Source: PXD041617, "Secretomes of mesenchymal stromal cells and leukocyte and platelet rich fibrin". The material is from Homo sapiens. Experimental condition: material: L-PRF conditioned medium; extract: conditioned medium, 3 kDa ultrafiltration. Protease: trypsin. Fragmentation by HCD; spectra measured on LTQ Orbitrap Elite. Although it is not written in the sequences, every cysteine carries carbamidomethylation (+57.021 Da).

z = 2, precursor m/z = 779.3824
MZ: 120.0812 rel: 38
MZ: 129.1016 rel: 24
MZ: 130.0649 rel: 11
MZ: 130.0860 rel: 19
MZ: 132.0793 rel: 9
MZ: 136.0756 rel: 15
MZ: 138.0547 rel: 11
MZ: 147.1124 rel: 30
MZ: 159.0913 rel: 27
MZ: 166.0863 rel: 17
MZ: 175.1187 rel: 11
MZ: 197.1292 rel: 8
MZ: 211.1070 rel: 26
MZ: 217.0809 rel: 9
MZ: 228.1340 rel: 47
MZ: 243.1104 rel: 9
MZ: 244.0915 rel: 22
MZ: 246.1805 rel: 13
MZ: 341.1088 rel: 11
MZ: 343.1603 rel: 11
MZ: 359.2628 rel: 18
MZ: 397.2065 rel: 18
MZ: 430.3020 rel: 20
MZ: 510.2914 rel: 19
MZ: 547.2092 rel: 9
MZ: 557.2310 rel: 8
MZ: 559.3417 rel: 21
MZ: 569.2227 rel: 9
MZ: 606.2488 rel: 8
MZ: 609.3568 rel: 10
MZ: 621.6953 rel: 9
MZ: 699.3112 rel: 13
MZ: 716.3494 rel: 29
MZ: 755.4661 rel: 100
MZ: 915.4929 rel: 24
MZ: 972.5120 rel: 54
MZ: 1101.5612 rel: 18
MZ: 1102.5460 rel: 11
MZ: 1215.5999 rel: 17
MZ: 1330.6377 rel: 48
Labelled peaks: y1 at 147.11 | y2 at 246.18 | y3 at 359.26 | y4 at 430.30 | y5 at 559.34 | y7 at 755.47 | y8 at 915.49 | y9 at 972.51 | y10 at 1101.56 | y11 at 1215.60 | y12 at 1330.64 | b2 at 228.13 | b3 at 343.16 | y1-H2O at 129.10 | y1-NH3 at 130.09 | b2-NH3 at 211.11 | b5-NH3 at 569.22 | int(PV) at 197.13 | int(QD) at 244.09 | int(PVEA) at 397.21 | int(PVEAL) at 510.29 | int(PVEALV) at 609.36
Peptide call: VQDNEGCPVEALVK - 99%
PTMs: only the fixed ones; Theoretical neutral mass: 1556.7505 Da; Error: -0.1 ppm; Measured neutral mass: 1556.750 Da; Residues the ladder does not order: V1-Q2, P8-V9